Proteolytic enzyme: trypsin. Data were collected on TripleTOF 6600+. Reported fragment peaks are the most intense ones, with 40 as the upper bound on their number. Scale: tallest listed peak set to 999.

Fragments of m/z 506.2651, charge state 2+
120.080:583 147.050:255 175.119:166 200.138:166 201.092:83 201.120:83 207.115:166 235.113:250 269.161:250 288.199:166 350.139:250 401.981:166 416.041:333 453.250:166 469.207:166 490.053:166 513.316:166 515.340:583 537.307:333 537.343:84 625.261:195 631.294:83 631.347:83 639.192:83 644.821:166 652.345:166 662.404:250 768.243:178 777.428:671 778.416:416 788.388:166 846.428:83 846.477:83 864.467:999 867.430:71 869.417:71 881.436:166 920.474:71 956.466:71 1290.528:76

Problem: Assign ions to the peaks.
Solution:
ion	m/z
y1+ +R	175.119
y2+ +L	288.199
y4+ +QV	515.340
y5+ +F	662.404
y6+ +D	777.428
y7+ +S	864.467
b2+ +FS	235.113
b3+ +D	350.139
b5+ +FQ	625.261
a2+	207.115
F immonium	120.080

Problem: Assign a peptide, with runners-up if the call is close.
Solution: FSDFQVLR
Estimated confidence: 0.99
Also possible: none close

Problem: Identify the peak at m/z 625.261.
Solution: The ion b5+ accounts for m/z 625.261: the first 5 residues (FSDFQ), charge 1+.

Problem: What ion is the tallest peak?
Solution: That peak, m/z 864.467, is y7+: the last 7 residues (SDFQVLR), charge 1+.

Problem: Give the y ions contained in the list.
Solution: y1, y2, y4, y5, y6 and y7.